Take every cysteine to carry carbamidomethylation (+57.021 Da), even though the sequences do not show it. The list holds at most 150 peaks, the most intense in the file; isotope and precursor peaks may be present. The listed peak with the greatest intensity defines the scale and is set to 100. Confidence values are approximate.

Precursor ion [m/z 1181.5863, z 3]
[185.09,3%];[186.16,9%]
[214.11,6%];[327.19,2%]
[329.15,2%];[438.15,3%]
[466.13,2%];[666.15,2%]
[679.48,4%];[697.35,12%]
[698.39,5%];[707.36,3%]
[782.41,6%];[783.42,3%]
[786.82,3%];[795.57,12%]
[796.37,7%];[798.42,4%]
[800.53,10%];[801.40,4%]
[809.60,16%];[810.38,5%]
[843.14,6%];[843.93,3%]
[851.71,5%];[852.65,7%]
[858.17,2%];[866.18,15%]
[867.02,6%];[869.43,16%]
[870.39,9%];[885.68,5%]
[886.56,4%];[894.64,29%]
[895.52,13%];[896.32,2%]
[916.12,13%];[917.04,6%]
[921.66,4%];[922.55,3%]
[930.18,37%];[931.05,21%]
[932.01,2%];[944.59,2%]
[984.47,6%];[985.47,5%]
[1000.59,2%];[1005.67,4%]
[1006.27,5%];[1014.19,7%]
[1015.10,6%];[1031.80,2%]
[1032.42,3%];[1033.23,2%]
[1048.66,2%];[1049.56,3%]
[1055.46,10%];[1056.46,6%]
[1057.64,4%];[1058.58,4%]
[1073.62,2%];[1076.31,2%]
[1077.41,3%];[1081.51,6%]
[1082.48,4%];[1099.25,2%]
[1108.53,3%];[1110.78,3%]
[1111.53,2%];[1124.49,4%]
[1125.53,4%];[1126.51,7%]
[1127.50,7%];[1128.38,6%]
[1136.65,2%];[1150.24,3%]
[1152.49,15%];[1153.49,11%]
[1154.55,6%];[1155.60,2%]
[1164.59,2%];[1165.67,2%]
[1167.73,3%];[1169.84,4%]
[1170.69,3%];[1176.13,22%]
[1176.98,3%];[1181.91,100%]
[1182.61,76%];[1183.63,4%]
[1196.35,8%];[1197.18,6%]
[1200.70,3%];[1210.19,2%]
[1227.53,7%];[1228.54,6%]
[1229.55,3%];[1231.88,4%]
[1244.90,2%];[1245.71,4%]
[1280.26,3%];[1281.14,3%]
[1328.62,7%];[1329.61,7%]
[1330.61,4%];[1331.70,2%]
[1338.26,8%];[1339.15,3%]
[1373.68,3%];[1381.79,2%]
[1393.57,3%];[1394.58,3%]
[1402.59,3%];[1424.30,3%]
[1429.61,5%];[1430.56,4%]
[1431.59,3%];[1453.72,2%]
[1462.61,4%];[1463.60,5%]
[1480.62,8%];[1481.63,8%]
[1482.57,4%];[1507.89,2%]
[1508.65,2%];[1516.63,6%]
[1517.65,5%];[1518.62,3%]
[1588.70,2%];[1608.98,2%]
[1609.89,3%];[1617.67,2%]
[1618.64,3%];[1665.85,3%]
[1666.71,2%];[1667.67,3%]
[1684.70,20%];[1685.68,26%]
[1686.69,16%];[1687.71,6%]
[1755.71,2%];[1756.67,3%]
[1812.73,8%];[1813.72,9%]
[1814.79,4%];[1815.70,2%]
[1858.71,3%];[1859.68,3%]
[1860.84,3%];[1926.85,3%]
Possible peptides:
- NVLSDSR(+10)PAMAPGSSHLGAPASTTTAADATPSGSLAR(+10) (high)
PTMs: a heavy SILAC label on R7 and a heavy SILAC label on R37 | Bond coverage: 23 of 36 | Organism: Homo sapiens | Residues whose order the peaks leave open: N1-V2, S4-D5, S6-R7, P8-M10, P12-S14, P20-A21, P31-A36
Fragment assignments: 930.18: b19^2, 894.64: b18^2, 1685.68: y18 isotope, 1684.70: y18, 809.60: b16^2, 869.43: y9, 1152.49: b11, 866.18: b17^2, 916.12: b29^3, 697.35: y7, 1153.49: b11 isotope, 800.53: b16-18^2 or b25-18^3, 1055.46: y11, 870.39: y9 isotope, 186.16: a2, 1813.72: y20 isotope, 1481.63: b15 isotope, 1812.73: y20, 1480.62: b15, 1196.35: y26^2, 1014.19: b21^2, 1126.51: y12, 1227.53: y13, 1328.62: y14, 843.14: y18^2, 1228.54: y13 isotope, 214.11: b2, 984.47: y10, 1056.46: y11 isotope, 782.41: b7, 1081.51: b10, 1516.63: y16, 1429.61: y15, 1517.65: y16 isotope, 985.47: y10 isotope, 698.39: y7 isotope, 1430.56: y15 isotope, 1124.49: a11, 1231.88: y27^2, 798.42: y8, 1082.48: b10 isotope, 1462.61: b15-18, 1858.71: b19, 1859.68: b19 isotope, 783.42: b7 isotope, 1394.58: b14 isotope, 185.09: y1, 1032.42: y22^2, 1393.57: b14, 1756.67: y19 isotope, 1280.26: b27^2, 438.15: y4-18, 1618.64: b16 isotope, 327.19: b3, 1608.98: y34^2, 1617.67: b16, 1755.71: y19, 1507.89: y32^2

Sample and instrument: The sample comes from Homo sapiens. Mass spectrometer: Orbitrap Fusion. Fragments were measured at unit resolution, so match them within 0.5 m/z.